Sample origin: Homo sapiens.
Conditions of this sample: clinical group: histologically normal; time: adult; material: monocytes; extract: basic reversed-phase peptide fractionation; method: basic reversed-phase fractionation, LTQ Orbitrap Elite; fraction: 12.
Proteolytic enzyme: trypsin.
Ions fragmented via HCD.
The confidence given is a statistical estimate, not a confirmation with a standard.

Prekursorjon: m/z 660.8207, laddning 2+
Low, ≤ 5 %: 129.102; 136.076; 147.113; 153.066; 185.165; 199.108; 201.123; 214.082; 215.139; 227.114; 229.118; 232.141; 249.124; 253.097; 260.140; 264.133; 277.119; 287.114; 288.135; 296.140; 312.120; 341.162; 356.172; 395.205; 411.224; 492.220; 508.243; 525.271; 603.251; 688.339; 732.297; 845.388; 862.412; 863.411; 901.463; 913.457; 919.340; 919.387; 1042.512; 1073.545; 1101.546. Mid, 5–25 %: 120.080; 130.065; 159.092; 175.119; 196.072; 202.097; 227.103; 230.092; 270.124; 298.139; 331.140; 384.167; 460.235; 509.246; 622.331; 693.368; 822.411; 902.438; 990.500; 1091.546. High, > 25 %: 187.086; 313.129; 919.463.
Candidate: [Carbamyl]-WTAPEALNYGR (0.99)
Modifications: carbamylation on the N-terminus | Formula: C59H85N17O18 | Theoretical neutral mass: 1319.6258 Da | Share of listed intensity explained: 68% | Bonds covered: 10 of 10 | Neutral mass: 1319.627 Da | Order not shown by the fragments: none
Matched peaks:
  175.119 y1
  232.141 y2
  395.205 y3
  509.246 y4
  622.331 y5
  693.368 y6
  822.411 y7
  919.463 y8
  460.235 y8(2+)
  990.500 y9
  1091.546 y10
  230.092 b1
  331.140 b2
  492.220 y4-17
  902.438 y8-17
  1073.545 y10-18
  313.129 b2-18
  384.167 b3-18
  202.097 a1
  199.108 internal PE-28
  227.103 internal PE
  298.139 internal APE
  411.224 internal PEAL
  525.271 internal PEALN
  136.076 Y immonium
  159.092 W immonium